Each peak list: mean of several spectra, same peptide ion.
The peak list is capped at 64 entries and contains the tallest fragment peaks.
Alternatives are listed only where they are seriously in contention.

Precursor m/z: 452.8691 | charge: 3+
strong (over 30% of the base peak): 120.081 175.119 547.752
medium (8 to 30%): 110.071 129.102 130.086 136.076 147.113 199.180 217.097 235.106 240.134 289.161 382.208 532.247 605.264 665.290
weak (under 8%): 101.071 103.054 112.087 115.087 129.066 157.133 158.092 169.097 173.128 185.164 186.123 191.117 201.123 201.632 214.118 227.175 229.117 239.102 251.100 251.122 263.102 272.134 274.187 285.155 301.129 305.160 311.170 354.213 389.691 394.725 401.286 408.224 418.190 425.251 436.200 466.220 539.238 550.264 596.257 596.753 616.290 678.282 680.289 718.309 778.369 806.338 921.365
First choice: FDYGRADNENR (0.99)
Mods: none; Chemical formula: C56H81N19O21; Bond coverage: 7 of 10; Protein match: Lon protease (lon, P0A9M0); Residues: 584-594; Order not fixed by the main ion series: G4-R5, A6-D7, N8-E9
Peak annotations: 120.081 = F immonium; 547.752 = y9++; 175.119 = y1; 605.264 = y10++; 136.076 = Y immonium; 289.161 = y2; 235.106 = a2; 532.247 = y4; 466.220 = y8++; 263.102 = b2; 158.092 = y1-NH3; 539.238 = y9-NH3++; 596.753 = y10-NH3++; 112.087 = R-NH3 immonium; 718.309 = y6; 272.134 = y2-NH3; 596.257 = y10-H2O++

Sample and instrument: Sample organism: Escherichia coli. Which fragmentation method? HCD.